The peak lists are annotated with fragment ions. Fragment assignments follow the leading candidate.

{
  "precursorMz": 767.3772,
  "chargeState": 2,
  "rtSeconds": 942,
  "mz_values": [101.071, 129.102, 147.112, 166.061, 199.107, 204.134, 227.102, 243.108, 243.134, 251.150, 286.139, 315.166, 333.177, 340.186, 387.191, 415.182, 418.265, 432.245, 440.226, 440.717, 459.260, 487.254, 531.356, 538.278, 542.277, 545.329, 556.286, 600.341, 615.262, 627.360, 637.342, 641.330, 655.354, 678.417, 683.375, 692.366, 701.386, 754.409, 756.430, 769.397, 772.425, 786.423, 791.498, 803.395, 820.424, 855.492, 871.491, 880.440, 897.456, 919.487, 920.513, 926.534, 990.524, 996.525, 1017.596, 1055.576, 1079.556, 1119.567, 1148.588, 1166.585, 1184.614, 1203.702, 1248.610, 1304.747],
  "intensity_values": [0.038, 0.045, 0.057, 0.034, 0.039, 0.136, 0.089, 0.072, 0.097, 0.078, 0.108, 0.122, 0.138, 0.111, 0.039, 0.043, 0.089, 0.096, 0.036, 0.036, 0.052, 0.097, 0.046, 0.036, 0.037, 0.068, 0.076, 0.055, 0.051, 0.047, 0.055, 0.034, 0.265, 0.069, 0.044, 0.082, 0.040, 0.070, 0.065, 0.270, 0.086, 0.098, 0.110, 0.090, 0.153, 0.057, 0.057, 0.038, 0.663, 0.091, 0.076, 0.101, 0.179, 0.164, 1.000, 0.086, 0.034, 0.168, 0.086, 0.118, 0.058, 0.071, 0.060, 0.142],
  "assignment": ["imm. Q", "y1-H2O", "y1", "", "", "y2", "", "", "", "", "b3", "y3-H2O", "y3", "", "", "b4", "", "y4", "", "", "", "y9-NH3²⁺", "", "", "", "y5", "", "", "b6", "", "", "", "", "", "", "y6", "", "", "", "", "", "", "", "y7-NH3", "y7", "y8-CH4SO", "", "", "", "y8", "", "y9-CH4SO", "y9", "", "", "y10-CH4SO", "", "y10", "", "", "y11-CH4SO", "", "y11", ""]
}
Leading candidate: GDLEEAVQM[+15.9949]LVEGK [99%]
PTMs: oxidation on M9
Molecular formula: C64H108N16O25S
Bonds covered: 11 of 13
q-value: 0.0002
Order not shown by the fragments: G1-L3

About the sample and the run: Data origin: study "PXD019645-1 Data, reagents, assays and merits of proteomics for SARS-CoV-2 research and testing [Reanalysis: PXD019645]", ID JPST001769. The enzyme used for digestion was trypsin. Instrument = Orbitrap Fusion Lumos.